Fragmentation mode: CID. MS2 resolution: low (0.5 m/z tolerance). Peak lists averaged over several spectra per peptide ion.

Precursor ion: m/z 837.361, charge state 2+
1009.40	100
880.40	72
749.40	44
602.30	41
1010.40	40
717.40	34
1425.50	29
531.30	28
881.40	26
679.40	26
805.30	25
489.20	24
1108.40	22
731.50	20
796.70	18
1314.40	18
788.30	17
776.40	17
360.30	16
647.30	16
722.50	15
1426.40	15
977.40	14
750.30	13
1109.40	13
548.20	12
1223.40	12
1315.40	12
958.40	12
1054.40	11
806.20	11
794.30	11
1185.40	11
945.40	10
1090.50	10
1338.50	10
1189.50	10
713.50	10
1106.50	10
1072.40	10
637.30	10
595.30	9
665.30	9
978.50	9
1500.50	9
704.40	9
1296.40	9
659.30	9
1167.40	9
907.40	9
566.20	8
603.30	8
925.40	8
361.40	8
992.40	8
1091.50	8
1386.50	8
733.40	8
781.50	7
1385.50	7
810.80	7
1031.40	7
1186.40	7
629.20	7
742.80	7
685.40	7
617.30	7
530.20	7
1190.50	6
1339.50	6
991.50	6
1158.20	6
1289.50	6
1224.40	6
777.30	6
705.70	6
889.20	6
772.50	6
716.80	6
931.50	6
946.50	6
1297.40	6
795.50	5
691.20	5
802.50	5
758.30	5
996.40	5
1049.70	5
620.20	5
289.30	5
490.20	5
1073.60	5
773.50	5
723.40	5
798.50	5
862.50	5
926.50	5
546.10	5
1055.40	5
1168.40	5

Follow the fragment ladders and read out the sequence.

A precursor at m/z 837.361 with charge 2+ means a neutral mass of 1672.707 Da.

The y series is read from the C-terminus and starts from water plus a proton (19.018):
y2 289.30: +270.28 = maybe N + R; order not shown
y3 360.30: +71.00 = A
y4 489.20: +128.90 = E
y5 602.30: +113.10 = L/I
y6 749.40: +147.10 = perhaps F, or M(+15.99)
y7 880.40: +131.00 = M
y8 1009.40: +129.00 = E
y9 1108.40: +99.00 = V
y10 1223.40: +115.00 = D
y11 1338.50: +115.10 = D
y12 1425.50: +87.00 = S
From the last y ion to the intact peptide (MH+): 248.21 = maybe F + T, or M(+15.99) + T; order not shown

Here is the b series, read from the N-terminus and starting from a proton (1.007):
b? 566.20: +565.19 = a stretch of undetermined residues
b? 665.30: +99.10 = V
b? 794.30: +129.00 = E
b? 925.40: +131.10 = M
b? 1072.40: +147.00 = perhaps F, or M(+15.99)
b? 1185.40: +113.00 = L/I
b? 1314.40: +129.00 = E
b? 1385.50: +71.10 = A
Last b ion to whole peptide (MH+, less water): 270.20 = maybe N + R; order not shown

These steps get as far as (248.21 Da)SDDVEM(147.00 Da)LEA(270.28 Da), leaving the gaps open. L is written for L/I.

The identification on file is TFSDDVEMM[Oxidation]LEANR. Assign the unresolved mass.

248.21 Da is TF, whose residues add up to 248.116.
147.00 Da is M[Oxidation], whose residues add up to 147.035.
270.28 Da is NR, whose residues add up to 270.144.
Total: 1672.707 Da calculated, 1672.707 Da from the precursor.

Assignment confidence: firm, 98%
Ions assigned: y2 = 289.30; y3 = 360.30; y4 = 489.20; y4 isotope = 490.20; b5-18 = 548.20; b5 = 566.20; y5 = 602.30; y5 isotope = 603.30; a6 = 637.30; b6-18 = 647.30; b6 = 665.30; y12^2 = 713.50; y6 = 749.40; y6 isotope = 750.30; b7-18 = 776.40; b7-18 isotope = 777.30; b7 = 794.30; y7-18 = 862.50; y7 = 880.40; y7 isotope = 881.40; b8-18 = 907.40; b8 = 925.40; b8 isotope = 926.50; y8-18 = 991.50; y8-17 = 992.40; y8 = 1009.40; y8 isotope = 1010.40; b9-18 = 1054.40; b9-18 isotope = 1055.40; b9 = 1072.40; b9 isotope = 1073.60; y9-18 = 1090.50; y9 = 1108.40; y9 isotope = 1109.40; b10-18 = 1167.40; b10-18 isotope = 1168.40; b10 = 1185.40; b10 isotope = 1186.40; y10 = 1223.40; y10 isotope = 1224.40; b11-18 = 1296.40; b11-18 isotope = 1297.40; b11 = 1314.40; b11 isotope = 1315.40; y11 = 1338.50; y11 isotope = 1339.50; b12 = 1385.50; b12 isotope = 1386.50; y12 = 1425.50; y12 isotope = 1426.40